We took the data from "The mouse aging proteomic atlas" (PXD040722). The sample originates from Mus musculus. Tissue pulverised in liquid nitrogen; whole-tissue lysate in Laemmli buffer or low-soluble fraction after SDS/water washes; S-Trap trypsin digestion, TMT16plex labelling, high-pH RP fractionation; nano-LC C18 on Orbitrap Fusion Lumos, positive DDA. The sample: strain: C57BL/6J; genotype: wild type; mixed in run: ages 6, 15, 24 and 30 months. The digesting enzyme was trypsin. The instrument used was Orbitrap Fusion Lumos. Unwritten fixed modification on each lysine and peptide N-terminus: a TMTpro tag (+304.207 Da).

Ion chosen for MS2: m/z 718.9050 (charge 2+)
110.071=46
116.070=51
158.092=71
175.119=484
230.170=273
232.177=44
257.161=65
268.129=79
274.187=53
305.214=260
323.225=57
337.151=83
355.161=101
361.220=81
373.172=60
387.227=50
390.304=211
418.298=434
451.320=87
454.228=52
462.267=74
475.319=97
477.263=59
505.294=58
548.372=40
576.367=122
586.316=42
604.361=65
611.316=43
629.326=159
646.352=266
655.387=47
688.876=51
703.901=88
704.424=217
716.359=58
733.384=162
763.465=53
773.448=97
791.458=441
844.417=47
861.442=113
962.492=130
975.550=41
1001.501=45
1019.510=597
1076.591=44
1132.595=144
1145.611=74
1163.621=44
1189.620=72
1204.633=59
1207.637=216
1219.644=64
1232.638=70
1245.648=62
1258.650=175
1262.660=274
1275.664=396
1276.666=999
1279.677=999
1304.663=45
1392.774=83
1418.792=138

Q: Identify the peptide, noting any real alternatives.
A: LGTQSPSTSVR
Confidence: confident, 99%

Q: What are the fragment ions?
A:
mz,ion
175.119,y1+
274.187,y2+
361.220,y3+
462.267,y4+
646.352,y6+
733.384,y7+
861.442,y8+
962.492,y9+
1019.510,y10+
418.298,b1+
475.319,b2+
576.367,b3+
704.424,b4+
791.458,b5+
975.550,b7+
1076.591,b8+
1163.621,b9+
158.092,y1-NH3+
257.161,y2-NH3+
629.326,y6-NH3+
716.359,y7-NH3+
844.417,y8-NH3+
1001.501,y10-H2O+
773.448,b5-H2O+
1145.611,b9-H2O+
390.304,a1+
548.372,a3+
763.465,a5+
373.172,int. SPST
305.214,intact tag

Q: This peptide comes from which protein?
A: Kinase (Itpkb, B2RXC2), residues 251 to 261.

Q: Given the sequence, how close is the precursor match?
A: -0.1 ppm, based on a calculated m/z of 718.9050.

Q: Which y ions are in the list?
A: y1, y2, y3, y4, y6, y7, y8, y9 and y10.

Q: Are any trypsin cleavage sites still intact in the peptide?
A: The peptide contains none.